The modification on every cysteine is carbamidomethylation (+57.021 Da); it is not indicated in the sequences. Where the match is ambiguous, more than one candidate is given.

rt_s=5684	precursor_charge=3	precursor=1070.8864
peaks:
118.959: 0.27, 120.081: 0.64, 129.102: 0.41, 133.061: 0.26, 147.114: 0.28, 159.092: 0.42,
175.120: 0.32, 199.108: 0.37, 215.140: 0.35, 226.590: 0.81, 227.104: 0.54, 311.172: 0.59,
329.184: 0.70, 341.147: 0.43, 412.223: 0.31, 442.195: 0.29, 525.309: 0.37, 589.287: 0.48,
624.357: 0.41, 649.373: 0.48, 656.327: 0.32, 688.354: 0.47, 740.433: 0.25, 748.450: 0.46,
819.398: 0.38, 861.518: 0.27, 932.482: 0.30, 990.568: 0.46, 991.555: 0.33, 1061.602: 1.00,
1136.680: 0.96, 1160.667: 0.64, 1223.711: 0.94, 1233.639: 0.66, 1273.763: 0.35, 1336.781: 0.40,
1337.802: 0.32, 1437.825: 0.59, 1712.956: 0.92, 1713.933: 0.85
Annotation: y10 = 1061.60, y11 = 1160.67, imm F = 120.08, b2 = 227.10, y6 = 649.37, y7 = 748.45, y9 = 990.57, b3 = 341.15, y1-H2O = 129.10, b7 = 819.40, a2 = 199.11, y12 = 1273.76, b6 = 656.33, b8 = 932.48, b4 = 442.20, y1 = 147.11, y8 = 861.52
Best hit: PENTTLYILDKFDGNSELVAELVALNGFK
Chance of being right: 99%
Other candidates: none found
Modified residues: none; Chemical formula: C146H228N34O47; Precursor mass error: -3.8 ppm; Peptide ends: one end was not made by the enzyme

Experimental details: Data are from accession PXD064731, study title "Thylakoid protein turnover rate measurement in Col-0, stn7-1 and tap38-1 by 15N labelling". This one is from Arabidopsis thaliana. Recorded for this sample: strain: Col-0; genotype: wild type; treatment: 15N metabolic labelling. Enzyme used for proteolysis: trypsin. Instrument: Orbitrap Exploris 240; fragmentation: HCD.